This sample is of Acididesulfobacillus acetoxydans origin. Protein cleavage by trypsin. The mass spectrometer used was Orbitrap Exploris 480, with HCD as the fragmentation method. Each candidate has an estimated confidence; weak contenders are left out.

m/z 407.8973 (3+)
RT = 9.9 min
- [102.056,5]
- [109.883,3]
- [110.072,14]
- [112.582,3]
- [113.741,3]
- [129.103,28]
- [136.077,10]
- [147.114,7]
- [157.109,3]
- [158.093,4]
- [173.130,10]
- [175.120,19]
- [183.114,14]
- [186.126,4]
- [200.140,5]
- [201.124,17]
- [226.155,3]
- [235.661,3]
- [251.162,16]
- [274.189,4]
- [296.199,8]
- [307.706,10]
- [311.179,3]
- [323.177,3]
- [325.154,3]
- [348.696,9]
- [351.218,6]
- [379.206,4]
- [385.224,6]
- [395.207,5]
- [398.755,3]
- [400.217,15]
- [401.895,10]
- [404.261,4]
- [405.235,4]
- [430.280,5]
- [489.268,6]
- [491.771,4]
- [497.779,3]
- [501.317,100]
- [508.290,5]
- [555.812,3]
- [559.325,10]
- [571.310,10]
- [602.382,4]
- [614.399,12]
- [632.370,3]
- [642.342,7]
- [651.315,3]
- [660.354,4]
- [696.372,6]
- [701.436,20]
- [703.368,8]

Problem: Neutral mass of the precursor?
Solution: It is 1220.670 Da, since (m/z − 1.00728) × 3 gives that value.

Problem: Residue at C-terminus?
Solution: Residue: arginine (R).

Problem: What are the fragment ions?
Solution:
y1 +R: 175.120
y2 +V: 274.189
y4 +GV: 430.280
y5 +E: 559.325
y6 +H: 696.372
y6++: 348.696
y7++ +I: 405.235
y9++ +NA: 497.779
y1-H2O: 157.109
y1-NH3: 158.093
y9-NH3++: 489.268
b3-NH3: 325.154
b4-H2O: 395.207
b5-H2O: 508.290
b6-H2O++: 323.177
a2: 200.140
parent-H2O+++: 401.895
immonium E: 102.056
immonium H: 110.072

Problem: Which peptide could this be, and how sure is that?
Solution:
1. QVNAIHEGVVR (confident)

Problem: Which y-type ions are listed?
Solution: y1, y2, y4, y5, y6, y7 and y9.

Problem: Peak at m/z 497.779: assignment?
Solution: The m/z 497.779 peak is y9++, meaning the last 9 residues (NAIHEGVVR), charge 2+.

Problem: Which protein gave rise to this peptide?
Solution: Methyltransferase (DEACI_1356, A0A8S0W2U9), residues 21 to 31.

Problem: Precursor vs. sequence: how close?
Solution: We calculate m/z 407.8948, so the error is +6.1 ppm.